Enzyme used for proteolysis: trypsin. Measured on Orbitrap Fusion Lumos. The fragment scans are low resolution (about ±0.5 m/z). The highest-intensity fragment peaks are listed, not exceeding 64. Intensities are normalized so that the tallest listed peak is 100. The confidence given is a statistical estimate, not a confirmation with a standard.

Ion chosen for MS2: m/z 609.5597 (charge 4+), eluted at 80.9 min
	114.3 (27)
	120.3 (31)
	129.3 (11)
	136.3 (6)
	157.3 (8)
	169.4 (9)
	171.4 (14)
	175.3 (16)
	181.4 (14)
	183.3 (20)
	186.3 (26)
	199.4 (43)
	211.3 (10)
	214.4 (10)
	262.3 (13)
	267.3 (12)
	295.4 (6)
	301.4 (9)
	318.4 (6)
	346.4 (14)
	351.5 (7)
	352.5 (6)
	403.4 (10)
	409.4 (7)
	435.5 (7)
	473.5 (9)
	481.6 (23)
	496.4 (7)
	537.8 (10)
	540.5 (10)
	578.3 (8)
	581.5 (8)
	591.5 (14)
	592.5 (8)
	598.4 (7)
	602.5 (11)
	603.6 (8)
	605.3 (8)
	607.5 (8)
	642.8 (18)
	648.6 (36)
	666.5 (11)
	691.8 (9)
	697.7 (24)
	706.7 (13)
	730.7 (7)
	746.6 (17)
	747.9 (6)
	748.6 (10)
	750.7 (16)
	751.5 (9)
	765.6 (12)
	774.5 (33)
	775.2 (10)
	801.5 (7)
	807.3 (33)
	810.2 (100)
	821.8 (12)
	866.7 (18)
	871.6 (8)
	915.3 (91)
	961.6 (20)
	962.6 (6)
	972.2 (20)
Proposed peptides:
1. [+42.0106]-VGFFNPIASEKEEGTRLDLDR	favoured, 80%
Precursor neutral mass: 2434.210 Da
Annotated peaks: {"114.3": "a1", "120.3": "immonium F", "157.3": "y1-H2O", "171.4": "a2", "175.3": "y1", "181.4": "b2-H2O", "199.4": "b2", "318.4": "a3", "346.4": "b3", "403.4": "y3", "473.5": "y8²⁺", "578.3": "y15³⁺", "602.5": "y10²⁺", "605.3": "parent-H2O⁴⁺", "607.5": "b5", "648.6": "y17³⁺", "666.5": "y11²⁺", "697.7": "y18³⁺", "774.5": "y13²⁺ or b14²⁺", "810.2": "y14²⁺", "866.7": "y15²⁺", "871.6": "b8-NH3 or y7-NH3", "915.3": "y16²⁺", "972.2": "y17²⁺"}